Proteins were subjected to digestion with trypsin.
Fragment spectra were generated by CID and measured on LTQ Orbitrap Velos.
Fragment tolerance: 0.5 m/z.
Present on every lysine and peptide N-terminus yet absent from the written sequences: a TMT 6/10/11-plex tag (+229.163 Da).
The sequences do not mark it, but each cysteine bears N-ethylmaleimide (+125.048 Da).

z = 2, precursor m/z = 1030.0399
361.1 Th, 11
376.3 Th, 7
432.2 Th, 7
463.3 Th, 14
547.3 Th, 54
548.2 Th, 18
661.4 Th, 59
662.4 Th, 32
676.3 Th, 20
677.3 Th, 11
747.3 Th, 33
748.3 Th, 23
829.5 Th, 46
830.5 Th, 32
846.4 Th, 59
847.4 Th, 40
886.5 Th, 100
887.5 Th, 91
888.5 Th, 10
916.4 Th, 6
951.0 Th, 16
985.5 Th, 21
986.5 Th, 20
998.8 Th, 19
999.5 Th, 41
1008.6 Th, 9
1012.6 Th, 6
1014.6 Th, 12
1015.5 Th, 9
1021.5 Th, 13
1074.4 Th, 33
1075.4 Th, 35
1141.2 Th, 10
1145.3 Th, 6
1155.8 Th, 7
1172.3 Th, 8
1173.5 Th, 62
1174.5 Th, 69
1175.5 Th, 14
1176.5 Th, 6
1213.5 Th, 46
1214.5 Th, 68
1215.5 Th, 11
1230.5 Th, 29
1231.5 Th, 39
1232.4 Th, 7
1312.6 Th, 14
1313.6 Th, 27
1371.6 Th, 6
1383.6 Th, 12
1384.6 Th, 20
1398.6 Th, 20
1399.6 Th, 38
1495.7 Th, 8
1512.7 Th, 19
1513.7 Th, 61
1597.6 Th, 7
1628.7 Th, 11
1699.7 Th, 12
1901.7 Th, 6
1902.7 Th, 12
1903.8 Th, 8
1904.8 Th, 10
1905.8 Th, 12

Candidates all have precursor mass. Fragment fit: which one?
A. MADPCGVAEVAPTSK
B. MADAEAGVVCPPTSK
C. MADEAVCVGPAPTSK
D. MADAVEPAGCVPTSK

Answer: C
b and y ions matched in the spectrum: 9 for A, 12 for B, 21 for C and 12 for D.

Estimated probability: 99%
Annotation: y1 at 376.3 | y2 at 463.3 | y4 at 661.4 | y6 at 829.5 | y7 at 886.5 | y8 at 985.5 | y9 at 1213.5 | y10 at 1312.6 | y11 at 1383.6 | y12 at 1512.7 | b1 at 361.1 | b2 at 432.2 | b3 at 547.3 | b4 at 676.3 | b5 at 747.3 | b6 at 846.4 | b7 at 1074.4 | b8 at 1173.5 | b9 at 1230.5 | b11 at 1398.6 | b12 at 1495.7 | b3 M+1 at 548.2 | y4 M+1 at 662.4 | b4 M+1 at 677.3 | b6 M+1 at 847.4